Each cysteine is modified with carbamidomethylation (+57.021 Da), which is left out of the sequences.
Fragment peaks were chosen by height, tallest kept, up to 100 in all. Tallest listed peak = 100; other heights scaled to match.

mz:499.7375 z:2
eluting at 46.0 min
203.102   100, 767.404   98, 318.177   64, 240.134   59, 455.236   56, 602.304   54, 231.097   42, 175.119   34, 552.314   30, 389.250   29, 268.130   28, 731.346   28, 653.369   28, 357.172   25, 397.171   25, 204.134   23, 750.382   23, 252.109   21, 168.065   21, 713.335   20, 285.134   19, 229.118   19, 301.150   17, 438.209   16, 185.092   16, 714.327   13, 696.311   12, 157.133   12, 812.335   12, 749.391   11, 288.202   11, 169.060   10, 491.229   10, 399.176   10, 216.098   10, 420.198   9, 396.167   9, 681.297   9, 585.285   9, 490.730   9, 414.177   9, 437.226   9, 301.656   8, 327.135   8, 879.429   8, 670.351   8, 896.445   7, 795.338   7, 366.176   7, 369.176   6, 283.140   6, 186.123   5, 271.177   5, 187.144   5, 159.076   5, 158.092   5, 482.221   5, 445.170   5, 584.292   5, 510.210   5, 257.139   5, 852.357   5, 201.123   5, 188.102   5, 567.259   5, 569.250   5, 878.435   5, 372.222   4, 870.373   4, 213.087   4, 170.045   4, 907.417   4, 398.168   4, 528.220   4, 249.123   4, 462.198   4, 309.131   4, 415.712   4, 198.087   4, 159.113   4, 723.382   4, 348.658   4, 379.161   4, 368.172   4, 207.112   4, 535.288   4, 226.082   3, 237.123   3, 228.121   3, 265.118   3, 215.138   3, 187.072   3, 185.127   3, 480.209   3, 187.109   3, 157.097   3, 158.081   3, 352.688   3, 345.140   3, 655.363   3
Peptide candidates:
1) (pyro)-QGVEFHNGK	firm
Chemical formula: C44H63N13O14 | Theoretical neutral mass: 997.4617 Da | Mass error: -1.3 ppm | Protein: Peptide/nickel/opine uptake family ABC transporter, periplasmic substrate-binding protein (SPO2995, Q5LP55) | Taxon: Ruegeria pomeroyi | Residues the ladder does not order: Q1-G2
Assignments:
ion	m/z
y3	318.177
a3	240.134
y4	455.236
y5	602.304
b3	268.130
y6	731.346
y6-18^2	357.172
b4	397.171
y2	204.134
y6-18	713.335
y3-17	301.150
y4-17	438.209
y6-17	714.327
b2	169.060
p-17^2	491.229
internal-FHN	399.176
internal-EFH-18	396.167
b6	681.297
y5-17	585.285
p-18^2	490.730
internal-EFH	414.177
y4-18	437.226
y5^2	301.656
b7	795.338
y6^2	366.176
a4	369.176
y2-18	186.123
b8	852.357
internal-EFHN	528.220
internal-HNG	309.131
y7^2	415.712
b4-18	379.161
y4^2	228.121
y2-17	187.109
Probably mixed in: TENTYTIR/2 at m/z 499.25, with y1 175.119, b2 231.097, y2 288.202, b3 345.140, y3 389.250, y4 552.314, y6 767.404, y7 896.445

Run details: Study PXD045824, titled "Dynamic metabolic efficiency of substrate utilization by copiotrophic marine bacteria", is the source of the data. The study covers Alteromonas macleodii and Ruegeria pomeroyi DSS-3. Recorded for this sample: strain: DSS-3; material: cells; medium: acetate. Digestion enzyme: trypsin. For these measurements the instrument was Orbitrap Fusion.